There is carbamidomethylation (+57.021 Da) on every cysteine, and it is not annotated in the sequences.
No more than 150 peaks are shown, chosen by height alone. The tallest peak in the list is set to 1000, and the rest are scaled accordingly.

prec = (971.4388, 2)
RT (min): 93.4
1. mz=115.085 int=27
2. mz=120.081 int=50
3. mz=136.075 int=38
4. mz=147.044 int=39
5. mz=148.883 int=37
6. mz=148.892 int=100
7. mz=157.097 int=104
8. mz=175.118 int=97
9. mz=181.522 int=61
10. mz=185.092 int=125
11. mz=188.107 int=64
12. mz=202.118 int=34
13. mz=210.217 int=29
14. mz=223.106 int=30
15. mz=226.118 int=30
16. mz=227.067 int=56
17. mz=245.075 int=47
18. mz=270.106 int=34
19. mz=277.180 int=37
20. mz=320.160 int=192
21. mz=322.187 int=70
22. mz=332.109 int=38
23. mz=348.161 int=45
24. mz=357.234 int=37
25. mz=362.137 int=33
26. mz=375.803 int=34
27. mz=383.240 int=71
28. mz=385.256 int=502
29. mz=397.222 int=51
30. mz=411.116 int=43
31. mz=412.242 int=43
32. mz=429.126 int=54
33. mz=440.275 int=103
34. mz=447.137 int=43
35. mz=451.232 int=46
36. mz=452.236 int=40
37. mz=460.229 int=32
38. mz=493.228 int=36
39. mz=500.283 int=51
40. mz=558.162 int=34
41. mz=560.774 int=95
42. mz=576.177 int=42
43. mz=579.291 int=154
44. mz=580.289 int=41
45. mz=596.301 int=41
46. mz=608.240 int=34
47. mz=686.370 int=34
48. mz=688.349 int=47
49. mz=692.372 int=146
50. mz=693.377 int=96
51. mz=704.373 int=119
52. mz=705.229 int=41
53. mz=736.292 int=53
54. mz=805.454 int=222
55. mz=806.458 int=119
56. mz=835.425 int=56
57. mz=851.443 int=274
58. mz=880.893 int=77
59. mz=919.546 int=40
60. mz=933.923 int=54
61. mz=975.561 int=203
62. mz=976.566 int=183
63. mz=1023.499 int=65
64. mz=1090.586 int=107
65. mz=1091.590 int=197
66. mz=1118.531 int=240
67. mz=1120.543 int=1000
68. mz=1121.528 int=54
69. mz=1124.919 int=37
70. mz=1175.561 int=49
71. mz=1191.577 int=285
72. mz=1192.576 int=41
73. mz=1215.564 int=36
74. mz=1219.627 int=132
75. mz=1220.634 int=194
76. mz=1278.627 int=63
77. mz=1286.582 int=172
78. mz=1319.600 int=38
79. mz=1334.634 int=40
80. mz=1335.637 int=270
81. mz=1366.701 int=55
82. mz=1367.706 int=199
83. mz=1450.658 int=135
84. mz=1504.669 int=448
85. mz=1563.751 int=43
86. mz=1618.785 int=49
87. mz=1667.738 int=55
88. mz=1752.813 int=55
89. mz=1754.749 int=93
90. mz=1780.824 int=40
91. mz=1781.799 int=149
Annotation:
y1 +R 175.118
y2 +F 322.187
y3 +E 451.232
y4 +Q 579.291
y5 +I 692.372
y6 +I 805.454
y8 +GI 975.561
y9 +D 1090.586
y10 +E 1219.627
y11 +F 1366.701
b2 +ED 245.075
b3 +S 332.109
b4 +D 447.137
b5 +E 576.177
b2-H2O 227.067
b4-H2O 429.126
b5-H2O 558.162
b6-H2O 705.229
imm F 120.081
y4 isotope 580.289
y5 isotope 693.377
y6 isotope 806.458
y8 isotope 976.566
y10 isotope 1220.634
Top hit: EDSDEFEDGIIIQEFR
Confidence: 99%
Modifications: none
Calculated mass: 1940.8640 Da
Bond coverage: 13 of 15
Taxon: Pisum sativum
Measured neutral mass: 1940.863 Da
Residues whose order the peaks leave open: E1-D2, G9-I10

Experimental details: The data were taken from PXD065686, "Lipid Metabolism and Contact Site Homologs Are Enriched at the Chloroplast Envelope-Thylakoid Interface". Organism: Lathyrus oleraceus. Sample conditions: material: chloroplast membrane fraction; extract: sucrose gradient membrane fraction, in-gel tryptic digest. The proteins were cleaved with trypsin. The spectra were recorded on Orbitrap Eclipse.